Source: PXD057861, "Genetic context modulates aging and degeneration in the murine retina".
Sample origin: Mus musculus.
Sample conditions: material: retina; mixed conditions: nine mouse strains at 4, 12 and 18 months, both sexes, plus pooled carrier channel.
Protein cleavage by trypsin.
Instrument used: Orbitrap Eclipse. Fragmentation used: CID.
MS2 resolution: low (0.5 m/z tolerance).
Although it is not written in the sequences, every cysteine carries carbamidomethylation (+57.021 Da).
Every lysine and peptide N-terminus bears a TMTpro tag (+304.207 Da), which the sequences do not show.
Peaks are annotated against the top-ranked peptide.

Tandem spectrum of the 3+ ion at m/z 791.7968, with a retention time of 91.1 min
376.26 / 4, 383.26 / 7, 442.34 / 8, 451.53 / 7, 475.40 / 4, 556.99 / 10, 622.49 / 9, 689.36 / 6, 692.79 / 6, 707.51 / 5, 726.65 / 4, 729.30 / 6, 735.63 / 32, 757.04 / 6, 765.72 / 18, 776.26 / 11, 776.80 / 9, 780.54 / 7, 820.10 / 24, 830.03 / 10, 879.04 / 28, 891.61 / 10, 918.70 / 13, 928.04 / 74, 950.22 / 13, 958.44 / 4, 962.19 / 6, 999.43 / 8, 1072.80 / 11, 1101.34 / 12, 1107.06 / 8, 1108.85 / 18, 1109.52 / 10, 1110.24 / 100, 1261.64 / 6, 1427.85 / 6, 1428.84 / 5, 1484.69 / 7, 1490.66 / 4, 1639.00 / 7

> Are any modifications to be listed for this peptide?
No, there is none to report.

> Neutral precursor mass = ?
Neutral mass = 3 × (m/z − 1.00728) = 2372.369 Da.

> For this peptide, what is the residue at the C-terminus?
K, lysine.

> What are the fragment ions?
735.63	b4+
820.10	y9++
950.22	y11++
556.99	y4++
622.49	b3+
442.34	y2++
451.53	y1+
1639.00	y9+
1261.64	b9+
962.19	b12++
376.26	b1+
1490.66	b11+
475.40	b2+

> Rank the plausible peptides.
AVFIPAGWDNDKK
Probability correct: 0.99

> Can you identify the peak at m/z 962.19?
m/z 962.19 is assigned as b12++, that is, the first 12 residues (AVFIPAGWDNDK), charge 2+.